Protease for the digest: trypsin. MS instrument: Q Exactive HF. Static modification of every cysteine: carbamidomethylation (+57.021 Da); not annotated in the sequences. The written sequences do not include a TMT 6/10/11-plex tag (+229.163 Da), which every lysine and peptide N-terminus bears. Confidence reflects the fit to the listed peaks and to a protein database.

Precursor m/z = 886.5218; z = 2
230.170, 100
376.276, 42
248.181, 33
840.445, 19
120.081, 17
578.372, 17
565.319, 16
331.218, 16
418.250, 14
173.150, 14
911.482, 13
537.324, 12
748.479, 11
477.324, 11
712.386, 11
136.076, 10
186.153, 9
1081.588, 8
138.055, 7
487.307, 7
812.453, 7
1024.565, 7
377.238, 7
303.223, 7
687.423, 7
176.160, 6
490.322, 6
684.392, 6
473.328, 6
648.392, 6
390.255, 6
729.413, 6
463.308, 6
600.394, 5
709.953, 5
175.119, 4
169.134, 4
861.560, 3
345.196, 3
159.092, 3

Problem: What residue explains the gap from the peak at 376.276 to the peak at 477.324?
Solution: The spacing of 101.048 matches threonine (T), whose residue mass is 101.048.

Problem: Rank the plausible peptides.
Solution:
1. TSFFQALGITTK [secure]

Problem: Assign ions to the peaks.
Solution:
  120.08 imm(F)
  230.17 tag ion
  303.22 a1
  331.22 b1
  376.28 y1
  390.26 a2
  418.25 b2
  477.32 y2
  537.32 a3
  565.32 b3
  578.37 y3
  684.39 a4
  712.39 b4
  748.48 y5
  812.45 a5
  840.45 b5
  861.56 y6
  911.48 b6
  1024.57 b7
  1081.59 b8

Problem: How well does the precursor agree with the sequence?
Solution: Calc. m/z 886.5216, error +0.3 ppm.

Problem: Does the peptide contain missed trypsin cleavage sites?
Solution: No.

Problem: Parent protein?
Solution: Large ribosomal subunit protein uL10 (Rplp0, P14869), residues 135 to 146.

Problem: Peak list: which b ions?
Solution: b1, b2, b3, b4, b5, b6, b7 and b8.